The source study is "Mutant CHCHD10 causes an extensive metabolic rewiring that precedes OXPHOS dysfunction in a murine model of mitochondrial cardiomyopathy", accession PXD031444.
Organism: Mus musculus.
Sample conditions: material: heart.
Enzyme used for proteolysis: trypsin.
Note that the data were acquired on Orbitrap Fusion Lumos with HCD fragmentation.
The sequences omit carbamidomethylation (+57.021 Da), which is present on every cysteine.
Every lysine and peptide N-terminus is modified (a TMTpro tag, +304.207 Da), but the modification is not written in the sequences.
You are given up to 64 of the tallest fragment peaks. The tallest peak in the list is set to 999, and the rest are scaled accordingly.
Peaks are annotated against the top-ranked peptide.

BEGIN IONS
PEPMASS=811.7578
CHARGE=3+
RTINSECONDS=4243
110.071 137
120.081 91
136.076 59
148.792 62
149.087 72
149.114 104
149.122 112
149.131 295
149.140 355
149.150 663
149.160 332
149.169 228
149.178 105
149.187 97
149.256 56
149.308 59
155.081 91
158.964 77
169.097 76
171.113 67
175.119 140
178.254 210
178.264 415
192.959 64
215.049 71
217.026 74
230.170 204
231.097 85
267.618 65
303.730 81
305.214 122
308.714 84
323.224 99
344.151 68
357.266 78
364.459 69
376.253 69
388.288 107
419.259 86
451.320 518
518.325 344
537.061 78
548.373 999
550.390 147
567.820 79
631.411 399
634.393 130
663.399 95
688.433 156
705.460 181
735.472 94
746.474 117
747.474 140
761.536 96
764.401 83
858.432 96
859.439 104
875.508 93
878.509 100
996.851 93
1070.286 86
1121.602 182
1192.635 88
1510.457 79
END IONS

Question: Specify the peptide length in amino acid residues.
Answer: Residues: 16.

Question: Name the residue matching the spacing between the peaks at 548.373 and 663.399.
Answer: Delta = 115.026; match: aspartate (D) (residue mass 115.027).

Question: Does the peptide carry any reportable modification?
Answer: Yes, the peptide bears oxidation to kynurenine on W5.

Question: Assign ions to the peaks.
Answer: 451.32: y1, 548.37: y2, 663.40: y3, 419.26: b1, 518.33: b2, 631.41: b3, 688.43: b4, 878.51: b5, 1121.60: b7, 1192.64: b8, 120.08: imm F, 305.21: cleaved tag

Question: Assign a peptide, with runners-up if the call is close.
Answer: NVLGW(+3.99)QDANSTEFDPK
ID confidence: fairly confident, 90%
Other contenders: none in contention

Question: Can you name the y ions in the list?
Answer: y1, y2 and y3.

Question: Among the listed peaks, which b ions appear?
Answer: b1, b2, b3, b4, b5, b7 and b8.

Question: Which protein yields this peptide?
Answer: CTP synthase 1 (Ctps1, P70698), residues 412 to 427.